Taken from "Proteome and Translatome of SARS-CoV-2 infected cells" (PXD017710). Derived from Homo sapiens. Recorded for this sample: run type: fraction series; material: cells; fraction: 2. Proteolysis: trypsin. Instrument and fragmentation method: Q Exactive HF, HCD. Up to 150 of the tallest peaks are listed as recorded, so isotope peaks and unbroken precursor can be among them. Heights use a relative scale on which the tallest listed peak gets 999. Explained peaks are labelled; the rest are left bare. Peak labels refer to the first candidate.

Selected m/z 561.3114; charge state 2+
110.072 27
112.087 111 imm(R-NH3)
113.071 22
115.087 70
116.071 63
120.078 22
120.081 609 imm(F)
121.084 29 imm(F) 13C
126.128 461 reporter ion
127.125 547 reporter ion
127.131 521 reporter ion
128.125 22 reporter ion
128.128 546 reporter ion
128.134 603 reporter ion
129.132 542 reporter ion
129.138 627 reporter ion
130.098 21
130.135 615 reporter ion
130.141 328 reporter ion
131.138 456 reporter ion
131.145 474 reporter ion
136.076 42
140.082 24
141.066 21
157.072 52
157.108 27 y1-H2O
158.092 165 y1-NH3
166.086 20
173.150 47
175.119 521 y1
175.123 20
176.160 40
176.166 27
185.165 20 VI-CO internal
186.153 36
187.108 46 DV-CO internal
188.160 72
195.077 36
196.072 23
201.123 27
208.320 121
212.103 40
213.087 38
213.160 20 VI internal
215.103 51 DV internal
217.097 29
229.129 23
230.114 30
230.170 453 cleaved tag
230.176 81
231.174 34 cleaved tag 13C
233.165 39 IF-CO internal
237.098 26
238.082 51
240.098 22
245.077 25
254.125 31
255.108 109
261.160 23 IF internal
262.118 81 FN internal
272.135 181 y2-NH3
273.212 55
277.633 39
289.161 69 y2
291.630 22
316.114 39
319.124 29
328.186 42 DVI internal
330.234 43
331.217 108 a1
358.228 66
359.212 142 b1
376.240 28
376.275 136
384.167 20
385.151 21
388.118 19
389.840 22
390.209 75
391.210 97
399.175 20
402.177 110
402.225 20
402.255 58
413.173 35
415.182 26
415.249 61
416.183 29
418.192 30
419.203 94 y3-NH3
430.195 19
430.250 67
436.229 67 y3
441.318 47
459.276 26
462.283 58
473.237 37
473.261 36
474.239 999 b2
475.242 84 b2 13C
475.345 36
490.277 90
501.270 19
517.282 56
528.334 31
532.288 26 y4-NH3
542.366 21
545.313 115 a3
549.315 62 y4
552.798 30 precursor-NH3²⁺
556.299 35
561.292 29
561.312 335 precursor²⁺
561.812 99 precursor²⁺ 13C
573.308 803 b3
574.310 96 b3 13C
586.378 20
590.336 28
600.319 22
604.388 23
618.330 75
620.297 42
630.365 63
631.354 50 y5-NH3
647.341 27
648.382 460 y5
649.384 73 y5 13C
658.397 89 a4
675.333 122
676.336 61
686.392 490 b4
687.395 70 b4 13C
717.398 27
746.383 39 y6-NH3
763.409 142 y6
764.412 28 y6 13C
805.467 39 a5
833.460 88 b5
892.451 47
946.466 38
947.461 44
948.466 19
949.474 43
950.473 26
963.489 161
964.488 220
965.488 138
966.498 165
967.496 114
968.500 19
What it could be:
- (tmt)-EDVIFNR, 99%
PTMs: a TMT 6/10/11-plex tag on the N-terminus | Chemical formula: C47[13C]4H81N12[15N]O15 | Intensity explained: 74% | Cleavages seen: 6 of 6 | Protein match: Sulfotransferase 1E1 (SULT1E1, P49888) | Location: 71-77 | Organism: Homo sapiens | Neutral mass: 1120.608 Da | Residues whose order the peaks leave open: none